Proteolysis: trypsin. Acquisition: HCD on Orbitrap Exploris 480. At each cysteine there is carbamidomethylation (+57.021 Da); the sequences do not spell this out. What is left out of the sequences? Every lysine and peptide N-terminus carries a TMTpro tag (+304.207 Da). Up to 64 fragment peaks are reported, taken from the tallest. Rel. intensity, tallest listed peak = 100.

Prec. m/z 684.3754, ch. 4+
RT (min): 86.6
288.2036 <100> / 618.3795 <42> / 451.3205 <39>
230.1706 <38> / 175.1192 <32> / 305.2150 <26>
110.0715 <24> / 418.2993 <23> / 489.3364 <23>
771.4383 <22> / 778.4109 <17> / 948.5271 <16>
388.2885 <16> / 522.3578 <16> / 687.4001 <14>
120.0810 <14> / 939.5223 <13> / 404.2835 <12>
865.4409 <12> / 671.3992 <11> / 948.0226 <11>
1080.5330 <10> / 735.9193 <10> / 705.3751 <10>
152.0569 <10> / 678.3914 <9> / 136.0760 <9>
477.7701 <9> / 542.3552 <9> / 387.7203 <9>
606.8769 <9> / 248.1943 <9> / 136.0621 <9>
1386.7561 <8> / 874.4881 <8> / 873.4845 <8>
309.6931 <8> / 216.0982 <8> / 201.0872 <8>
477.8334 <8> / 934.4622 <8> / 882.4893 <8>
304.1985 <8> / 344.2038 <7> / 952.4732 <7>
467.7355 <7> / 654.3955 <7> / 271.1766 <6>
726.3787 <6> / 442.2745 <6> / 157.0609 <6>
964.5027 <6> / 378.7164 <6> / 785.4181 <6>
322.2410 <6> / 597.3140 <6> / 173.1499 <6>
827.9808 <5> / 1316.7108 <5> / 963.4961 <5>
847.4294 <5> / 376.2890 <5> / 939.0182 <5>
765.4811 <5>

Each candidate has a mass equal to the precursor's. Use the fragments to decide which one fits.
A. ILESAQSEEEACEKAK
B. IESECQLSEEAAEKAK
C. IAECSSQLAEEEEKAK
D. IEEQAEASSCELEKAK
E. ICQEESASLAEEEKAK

C (IAECSSQLAEEEEKAK). Matching the b and y ions to the spectrum gives 5 for A, 5 for B, 16 for C, 5 for D and 7 for E.

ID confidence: almost certain
Explained peaks: 305.2150 intact tag, 418.2993 b1, 451.3205 y1, 477.8334 y3 2+, 489.3364 b2, 522.3578 y2, 542.3552 y4 2+, 606.8769 y5 2+, 618.3795 b3, 671.3992 y6 2+, 735.9193 y7 2+, 771.4383 y8 2+, 778.4109 b4, 827.9808 y9 2+, 847.4294 b5-H2O, 865.4409 b5, 934.4622 b6-H2O, 952.4732 b6, 1080.5330 b7